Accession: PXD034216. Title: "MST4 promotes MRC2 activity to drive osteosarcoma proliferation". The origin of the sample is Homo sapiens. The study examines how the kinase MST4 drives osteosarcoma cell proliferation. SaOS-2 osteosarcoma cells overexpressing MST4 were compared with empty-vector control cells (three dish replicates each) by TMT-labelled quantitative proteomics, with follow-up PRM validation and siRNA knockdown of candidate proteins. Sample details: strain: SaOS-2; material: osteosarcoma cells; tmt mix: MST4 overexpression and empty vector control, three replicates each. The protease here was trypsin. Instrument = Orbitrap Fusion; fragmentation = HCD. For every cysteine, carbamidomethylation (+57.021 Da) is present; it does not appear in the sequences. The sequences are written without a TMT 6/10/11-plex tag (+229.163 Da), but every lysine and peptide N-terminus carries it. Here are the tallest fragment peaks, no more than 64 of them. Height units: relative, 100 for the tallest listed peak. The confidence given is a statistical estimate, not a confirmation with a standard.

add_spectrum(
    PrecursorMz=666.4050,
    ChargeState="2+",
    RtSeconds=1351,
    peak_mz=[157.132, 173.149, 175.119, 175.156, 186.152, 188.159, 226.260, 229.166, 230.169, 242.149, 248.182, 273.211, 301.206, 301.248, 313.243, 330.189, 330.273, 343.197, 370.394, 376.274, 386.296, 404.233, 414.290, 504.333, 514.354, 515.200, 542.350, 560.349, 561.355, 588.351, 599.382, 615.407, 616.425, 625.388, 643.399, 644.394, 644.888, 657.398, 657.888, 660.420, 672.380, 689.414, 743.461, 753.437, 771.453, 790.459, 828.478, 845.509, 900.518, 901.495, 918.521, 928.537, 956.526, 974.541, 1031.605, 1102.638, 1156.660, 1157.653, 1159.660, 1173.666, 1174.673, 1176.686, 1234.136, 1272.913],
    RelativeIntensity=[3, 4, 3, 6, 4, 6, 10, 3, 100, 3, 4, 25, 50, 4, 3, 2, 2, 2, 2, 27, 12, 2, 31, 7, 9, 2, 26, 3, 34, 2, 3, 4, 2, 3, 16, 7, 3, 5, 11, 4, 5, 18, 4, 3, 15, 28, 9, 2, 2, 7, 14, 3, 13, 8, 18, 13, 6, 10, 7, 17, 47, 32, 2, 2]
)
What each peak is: 230.169 tag ion | 242.149 internal-LQ | 273.211 a1 | 301.206 b1 | 343.197 internal-LQT | 376.274 y1 | 386.296 a2 | 414.290 b2 | 504.333 y2 | 514.354 a3 | 542.350 b3 | 561.355 y3 | 625.388 b4-H2O | 643.399 b4 | 657.398 prec-H2O++ | 657.888 prec-NH3++ | 672.380 y4-NH3 | 689.414 y4 | 743.461 a5 | 753.437 b5-H2O | 771.453 b5 | 790.459 y5 | 828.478 b6 | 900.518 y6-H2O | 901.495 y6-NH3 | 918.521 y6 | 928.537 a7 | 956.526 b7 | 1031.605 y7
Possible identities:
  ALQTQGQK (very high)
Chemical formula: C52[13C]8H104N14[15N]2O17
Calculated mass: 1330.7974 Da
Precursor error: -1.5 ppm
Cleavages seen: 7 of 7
Protein match: Ribonucleoprotein PTB-binding 1 (RAVER1, Q8IY67)
Observed mass: 1330.795 Da
Specificity: one end was not made by the enzyme